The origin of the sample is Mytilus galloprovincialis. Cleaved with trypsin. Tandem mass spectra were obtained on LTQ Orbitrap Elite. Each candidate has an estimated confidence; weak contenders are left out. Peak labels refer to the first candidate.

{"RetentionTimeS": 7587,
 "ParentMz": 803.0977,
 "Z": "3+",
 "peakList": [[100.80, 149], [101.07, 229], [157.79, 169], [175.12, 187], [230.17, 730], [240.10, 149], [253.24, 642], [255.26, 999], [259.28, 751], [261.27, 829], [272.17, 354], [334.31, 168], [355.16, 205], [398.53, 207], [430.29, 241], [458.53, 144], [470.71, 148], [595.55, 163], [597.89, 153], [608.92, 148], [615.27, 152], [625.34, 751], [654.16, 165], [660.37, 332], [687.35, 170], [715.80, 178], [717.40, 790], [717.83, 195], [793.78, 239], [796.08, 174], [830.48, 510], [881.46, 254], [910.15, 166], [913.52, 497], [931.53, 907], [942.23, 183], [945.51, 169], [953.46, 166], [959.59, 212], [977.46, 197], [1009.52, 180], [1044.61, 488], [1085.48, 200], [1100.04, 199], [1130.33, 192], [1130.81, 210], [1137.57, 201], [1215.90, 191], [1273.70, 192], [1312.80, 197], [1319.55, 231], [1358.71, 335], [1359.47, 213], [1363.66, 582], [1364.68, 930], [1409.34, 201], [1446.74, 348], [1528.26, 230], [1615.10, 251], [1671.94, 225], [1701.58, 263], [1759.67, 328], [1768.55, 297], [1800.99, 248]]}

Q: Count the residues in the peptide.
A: Residue count: 19.

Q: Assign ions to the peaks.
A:
  1364.68 y_11 iso1
  931.53 b_7
  717.40 b_5
  625.34 y_5
  230.17 whole tag
  1363.66 y_11
  830.48 b_6
  913.52 b_7-H2O
  1044.61 b_8
  272.17 y_2
  660.37 b_4
  881.46 y_7
  430.29 b_2
  101.07 imm. Q
  355.16 int(PEQ)
  1137.57 y_9
  175.12 y_1
  1009.52 y_8

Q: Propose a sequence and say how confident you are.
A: [TMT6plex]-SLTEGLTLPEQQQQPQQPR
Chance of being right: 99%